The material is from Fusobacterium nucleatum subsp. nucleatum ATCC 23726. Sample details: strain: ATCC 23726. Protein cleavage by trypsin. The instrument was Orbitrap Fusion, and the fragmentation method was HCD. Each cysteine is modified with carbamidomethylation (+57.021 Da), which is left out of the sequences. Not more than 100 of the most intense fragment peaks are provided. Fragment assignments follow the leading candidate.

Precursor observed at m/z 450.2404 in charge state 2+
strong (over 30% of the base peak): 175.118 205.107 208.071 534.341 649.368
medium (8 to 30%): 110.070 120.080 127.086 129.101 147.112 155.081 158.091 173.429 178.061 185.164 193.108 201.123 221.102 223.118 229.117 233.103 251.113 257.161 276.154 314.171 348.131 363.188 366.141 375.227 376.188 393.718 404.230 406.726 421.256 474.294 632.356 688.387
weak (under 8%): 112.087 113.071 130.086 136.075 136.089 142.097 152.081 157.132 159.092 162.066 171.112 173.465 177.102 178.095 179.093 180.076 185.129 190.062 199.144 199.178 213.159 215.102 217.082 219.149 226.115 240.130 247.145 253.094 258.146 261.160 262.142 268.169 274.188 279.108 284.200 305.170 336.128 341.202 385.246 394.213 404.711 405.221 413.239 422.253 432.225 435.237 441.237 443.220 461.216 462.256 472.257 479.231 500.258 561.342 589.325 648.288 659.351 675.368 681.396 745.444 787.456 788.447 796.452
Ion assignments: {"y1": 175.118, "y2": 274.188, "y3": 421.256, "y4": 534.341, "y5": 649.368, "y6^2": 393.718, "b2": 251.113, "b3": 366.141, "b4": 479.231, "b6^2": 363.188, "y1-NH3": 158.091, "y2-NH3": 257.161, "y3-NH3": 404.230, "b2-H2O": 233.103, "b3-H2O": 348.131, "b4-H2O": 461.216, "a2": 223.118, "parent-H2O^2": 441.237, "int DI-CO": 201.123, "int FV-CO": 219.149, "int DI": 229.117, "int FV": 247.145, "int HD": 253.094, "int IF": 261.160, "int DIF": 376.188, "immonium H": 110.070, "immonium R-NH3": 112.087, "immonium F": 120.080}
Peptide candidates:
1. (+26.02)-SHDIFVR | 90%
PTMs: an acetaldehyde adduct on the N-terminus | Mass error: +0.2 ppm | Cleavages seen: 6 of 6 | From protein: Chaperone protein DnaJ (dnaJ, Q8RH03) | Organism: Fusobacterium nucleatum | Residues whose order the peaks leave open: none